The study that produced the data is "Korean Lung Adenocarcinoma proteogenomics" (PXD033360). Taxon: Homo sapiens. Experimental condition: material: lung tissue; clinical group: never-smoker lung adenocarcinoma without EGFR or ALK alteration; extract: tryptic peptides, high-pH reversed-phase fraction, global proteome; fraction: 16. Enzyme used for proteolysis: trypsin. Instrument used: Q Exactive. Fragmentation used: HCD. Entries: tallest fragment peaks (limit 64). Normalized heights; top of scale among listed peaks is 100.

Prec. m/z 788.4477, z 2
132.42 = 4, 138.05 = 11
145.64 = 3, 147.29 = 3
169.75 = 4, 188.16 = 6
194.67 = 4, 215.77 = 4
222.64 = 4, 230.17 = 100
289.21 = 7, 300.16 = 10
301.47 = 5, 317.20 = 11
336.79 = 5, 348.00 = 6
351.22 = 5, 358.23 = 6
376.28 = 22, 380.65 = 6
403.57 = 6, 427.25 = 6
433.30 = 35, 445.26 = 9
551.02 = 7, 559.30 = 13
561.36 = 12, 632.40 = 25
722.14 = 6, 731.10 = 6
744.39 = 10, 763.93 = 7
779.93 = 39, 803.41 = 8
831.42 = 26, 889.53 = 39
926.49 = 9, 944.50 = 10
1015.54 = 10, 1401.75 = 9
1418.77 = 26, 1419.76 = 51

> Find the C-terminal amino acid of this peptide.
That is lysine (K).

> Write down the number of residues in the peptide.
11 residues.

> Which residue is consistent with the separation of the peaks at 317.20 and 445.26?
The residue mass of glutamine (Q) is 128.06, which matches the gap of 128.06.

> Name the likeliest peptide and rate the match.
[+229.1629]-SQNQGSLAQGK[+229.1629] [99%]

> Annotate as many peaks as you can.
230.17,whole tag
889.53,y7+
779.93,p-NH3++
433.30,y2+
831.42,b6+
632.40,y4+
376.28,y1+
559.30,b3+
561.36,y3+
317.20,b1+
1015.54,b8+
944.50,b7+
744.39,b5+
926.49,b7-H2O+
445.26,b2+
289.21,a1+
427.25,b2-H2O+

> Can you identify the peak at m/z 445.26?
The signal at m/z 445.26 is annotated b2+: the first 2 residues (SQ), charge 1+.

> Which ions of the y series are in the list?
y1, y2, y3, y4 and y7.

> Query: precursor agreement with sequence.
The error is +1.7 ppm, given a calculated m/z of 788.4464.